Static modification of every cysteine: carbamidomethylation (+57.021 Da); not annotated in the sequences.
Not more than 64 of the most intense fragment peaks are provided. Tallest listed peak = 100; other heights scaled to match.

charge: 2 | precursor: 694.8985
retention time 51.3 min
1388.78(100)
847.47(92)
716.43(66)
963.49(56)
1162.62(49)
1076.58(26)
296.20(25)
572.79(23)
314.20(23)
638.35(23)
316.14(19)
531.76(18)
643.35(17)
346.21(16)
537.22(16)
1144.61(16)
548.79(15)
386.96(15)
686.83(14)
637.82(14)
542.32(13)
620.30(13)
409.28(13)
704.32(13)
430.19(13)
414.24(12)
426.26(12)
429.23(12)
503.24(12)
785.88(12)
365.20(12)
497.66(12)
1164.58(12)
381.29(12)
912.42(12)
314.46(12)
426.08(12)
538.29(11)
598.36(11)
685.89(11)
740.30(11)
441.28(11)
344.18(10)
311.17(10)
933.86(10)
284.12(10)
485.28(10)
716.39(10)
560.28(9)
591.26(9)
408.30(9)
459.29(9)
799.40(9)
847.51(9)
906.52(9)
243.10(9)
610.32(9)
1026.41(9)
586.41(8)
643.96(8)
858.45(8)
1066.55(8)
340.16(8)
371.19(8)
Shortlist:
* LLSLDMGSLIAGAK 90%
Share of listed intensity explained: 44%
Bond coverage: 7 of 13
Source protein: Chaperone protein ClpB (clpB, Q9A9T4)
Protein positions: 237-250
Neutral mass: 1387.782 Da
Order taken from the database: L4-D5, G7-L9, A11-K14
Interpreted peaks:
b_3-H2O	296.20
b_3	314.20
y_4	346.21
b_4-H2O	409.28
int LSLD	429.23
y_5	459.29
y_11(2+)	538.29
b_5	542.32
y_13(2+)	638.35
precursor-H2O(2+)	685.89
y_8	716.43
b_8-H2O	799.40
y_9	847.47
y_12-H2O	1144.61
y_12	1162.62
precursor	1388.78

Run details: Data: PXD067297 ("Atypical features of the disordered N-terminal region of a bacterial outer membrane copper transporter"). Species of origin: Caulobacter vibrioides NA1000. Sample conditions: strain: NA1000; medium: PYE. enzyme=trypsin. MS/MS acquired on timsTOF Pro.